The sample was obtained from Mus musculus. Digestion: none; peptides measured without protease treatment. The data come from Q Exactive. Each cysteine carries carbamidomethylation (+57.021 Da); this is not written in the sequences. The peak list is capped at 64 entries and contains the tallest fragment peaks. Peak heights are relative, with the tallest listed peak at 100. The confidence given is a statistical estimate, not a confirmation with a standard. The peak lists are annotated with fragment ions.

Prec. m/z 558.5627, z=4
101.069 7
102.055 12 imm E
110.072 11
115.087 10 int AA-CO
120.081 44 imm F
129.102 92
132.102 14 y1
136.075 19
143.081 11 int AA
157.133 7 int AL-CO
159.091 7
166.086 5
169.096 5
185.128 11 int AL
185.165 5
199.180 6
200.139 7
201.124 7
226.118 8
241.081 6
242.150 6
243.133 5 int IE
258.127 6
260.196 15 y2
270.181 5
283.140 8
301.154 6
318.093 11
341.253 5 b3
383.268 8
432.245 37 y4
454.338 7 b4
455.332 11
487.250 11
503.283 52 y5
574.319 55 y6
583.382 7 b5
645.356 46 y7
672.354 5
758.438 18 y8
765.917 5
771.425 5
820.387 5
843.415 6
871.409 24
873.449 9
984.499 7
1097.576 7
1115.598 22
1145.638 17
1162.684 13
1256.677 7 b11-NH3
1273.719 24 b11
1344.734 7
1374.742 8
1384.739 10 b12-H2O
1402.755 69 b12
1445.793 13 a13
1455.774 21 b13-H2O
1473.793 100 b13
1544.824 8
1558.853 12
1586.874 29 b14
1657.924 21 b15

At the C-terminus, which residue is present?
L/I, leucine or isoleucine.

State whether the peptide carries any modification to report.
Negative.

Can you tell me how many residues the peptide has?
Number of residues: 21.

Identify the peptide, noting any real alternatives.
VKLIESKEAFQEALAAAGDKL
Est. probability: 98%

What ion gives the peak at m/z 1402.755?
It is b12 at m/z 1402.755: the first 12 residues (VKLIESKEAFQE), charge 1+.

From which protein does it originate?
Thioredoxin (Txn, P10639), residues 2 to 22.